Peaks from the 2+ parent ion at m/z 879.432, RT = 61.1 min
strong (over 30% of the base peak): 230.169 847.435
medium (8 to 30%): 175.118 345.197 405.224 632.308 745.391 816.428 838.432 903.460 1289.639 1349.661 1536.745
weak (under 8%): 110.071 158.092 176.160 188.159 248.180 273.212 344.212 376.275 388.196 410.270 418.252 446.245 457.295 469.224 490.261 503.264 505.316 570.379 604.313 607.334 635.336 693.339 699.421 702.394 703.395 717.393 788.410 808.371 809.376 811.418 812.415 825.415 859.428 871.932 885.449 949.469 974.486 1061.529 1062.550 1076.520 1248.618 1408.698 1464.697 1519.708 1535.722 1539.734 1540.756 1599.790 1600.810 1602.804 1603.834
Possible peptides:
* (tmt)-DTGELASASLDFM(ox)R - 99%
Modified residues: a TMT 6/10/11-plex tag on the N-terminus and oxidation on M13
Calculated monoisotopic mass: 1756.8505 Da
Explained intensity: 67%
Backbone bonds with an ion: 10 of 13
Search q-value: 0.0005
Species: Mus musculus
Neutral mass: 1756.849 Da
Interpreted peaks: 158.09 [y1-NH3]; 175.12 [y1]; 230.17 [intact tag]; 345.20 [b1]; 405.22 [y3-CH4SO]; 418.25 [a2]; 446.25 [b2]; 469.22 [y3]; 503.26 [b3]; 604.31 [a4]; 632.31 [b4]; 717.39 [a5]; 745.39 [b5]; 816.43 [b6]; 847.44 [precursor-CH4SO(2+)]; 885.45 [b7-H2O]; 903.46 [b7]; 949.47 [y9-CH4SO]; 1061.53 [b9]; 1062.55 [y10-CH4SO]; 1248.62 [y12-CH4SO]; 1289.64 [b11]; 1349.66 [y13-CH4SO]

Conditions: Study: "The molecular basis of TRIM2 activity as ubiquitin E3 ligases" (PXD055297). Species listed for the study: Homo sapiens and Mus musculus. Experimental condition: method: TMT isobaric labelling, high pH reversed-phase fractionation, nanoLC-MS/MS DDA; fraction: fraction 10. The enzyme used for digestion was trypsin. MS/MS fragmentation: HCD.